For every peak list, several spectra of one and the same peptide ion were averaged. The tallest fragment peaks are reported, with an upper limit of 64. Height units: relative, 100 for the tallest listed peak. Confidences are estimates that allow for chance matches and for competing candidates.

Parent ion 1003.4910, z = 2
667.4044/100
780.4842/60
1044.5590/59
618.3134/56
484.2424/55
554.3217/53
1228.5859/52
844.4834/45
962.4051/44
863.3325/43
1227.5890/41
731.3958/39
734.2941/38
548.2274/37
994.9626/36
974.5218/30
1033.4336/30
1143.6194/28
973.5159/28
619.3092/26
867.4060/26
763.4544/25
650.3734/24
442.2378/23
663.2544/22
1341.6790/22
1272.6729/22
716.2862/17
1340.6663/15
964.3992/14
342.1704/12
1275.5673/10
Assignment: ASM(ox)LEDAEVAEILNEISR - secure, 99%
Explained intensity: 54%
Fragment ions:
548.2274	b5
618.3134	y5
619.3092	y5 isotope
663.2544	b6
716.2862	b7-H2O
731.3958	y6
734.2941	b7
844.4834	y7
863.3325	b8
962.4051	b9
973.5159	y8
974.5218	y8 isotope
994.9626	prec-NH3²⁺
1033.4336	b10
1044.5590	y9
1143.6194	y10
1272.6729	y11
1275.5673	b12

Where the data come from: Species: Zea mays. Fragment ions were generated by CID.